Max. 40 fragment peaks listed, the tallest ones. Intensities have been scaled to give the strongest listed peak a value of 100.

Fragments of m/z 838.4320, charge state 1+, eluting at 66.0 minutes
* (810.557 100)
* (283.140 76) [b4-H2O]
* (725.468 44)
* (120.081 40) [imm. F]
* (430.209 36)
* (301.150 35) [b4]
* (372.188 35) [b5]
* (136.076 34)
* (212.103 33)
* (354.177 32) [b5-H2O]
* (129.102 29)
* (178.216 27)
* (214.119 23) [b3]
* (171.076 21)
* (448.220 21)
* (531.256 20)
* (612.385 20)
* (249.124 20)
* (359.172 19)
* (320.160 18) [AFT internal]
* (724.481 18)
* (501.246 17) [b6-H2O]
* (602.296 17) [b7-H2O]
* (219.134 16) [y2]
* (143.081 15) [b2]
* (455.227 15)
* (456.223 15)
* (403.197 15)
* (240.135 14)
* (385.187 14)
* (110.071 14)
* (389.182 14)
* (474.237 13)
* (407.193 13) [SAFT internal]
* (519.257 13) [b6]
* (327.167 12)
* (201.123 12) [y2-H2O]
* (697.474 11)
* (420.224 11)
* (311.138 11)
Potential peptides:
- AAASAFTSL (prob. 99%)
Monoisotopic mass: 837.4232 Da | Share of listed intensity explained: 38% | Bond coverage: 6 of 8 | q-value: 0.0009 | Neutral mass: 837.425 Da | Residues whose order the peaks leave open: S8-L9

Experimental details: The origin of the sample is Homo sapiens. Prep note: protease digestion skipped. Acquisition details: instrument Orbitrap Fusion Lumos, fragmentation HCD.